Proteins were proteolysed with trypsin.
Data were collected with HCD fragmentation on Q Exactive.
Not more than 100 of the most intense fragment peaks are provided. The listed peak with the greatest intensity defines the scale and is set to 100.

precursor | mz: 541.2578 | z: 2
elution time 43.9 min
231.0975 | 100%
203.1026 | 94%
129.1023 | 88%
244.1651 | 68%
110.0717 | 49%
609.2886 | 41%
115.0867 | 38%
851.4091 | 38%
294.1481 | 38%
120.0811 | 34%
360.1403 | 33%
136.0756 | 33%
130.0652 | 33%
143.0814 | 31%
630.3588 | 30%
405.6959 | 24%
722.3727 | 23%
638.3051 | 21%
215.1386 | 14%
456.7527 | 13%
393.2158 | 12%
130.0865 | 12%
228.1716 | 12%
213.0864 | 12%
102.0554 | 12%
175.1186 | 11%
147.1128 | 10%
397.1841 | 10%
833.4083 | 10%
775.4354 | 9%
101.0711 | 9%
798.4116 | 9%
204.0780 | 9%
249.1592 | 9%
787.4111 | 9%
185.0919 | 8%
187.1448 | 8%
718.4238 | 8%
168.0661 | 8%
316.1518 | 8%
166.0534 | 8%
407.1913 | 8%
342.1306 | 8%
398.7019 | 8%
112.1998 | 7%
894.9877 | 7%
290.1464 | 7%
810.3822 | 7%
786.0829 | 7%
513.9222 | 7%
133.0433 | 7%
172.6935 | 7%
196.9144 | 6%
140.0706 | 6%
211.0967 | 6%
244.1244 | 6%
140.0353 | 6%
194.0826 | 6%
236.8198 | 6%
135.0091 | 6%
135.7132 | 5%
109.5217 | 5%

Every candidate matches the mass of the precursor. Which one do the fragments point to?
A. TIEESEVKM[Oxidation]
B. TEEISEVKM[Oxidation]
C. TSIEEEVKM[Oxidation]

Answer B: TEEISEVKM[Oxidation].

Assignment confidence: high, 99%
Assigned peaks: 102.0554 immonium E, 166.0534 y1, 203.1026 a2, 213.0864 b2-18, 231.0975 b2, 294.1481 y2, 316.1518 int(SEV), 342.1306 b3-18, 360.1403 b3, 393.2158 y3, 609.2886 y5, 722.3727 y6, 833.4083 y7-18, 851.4091 y7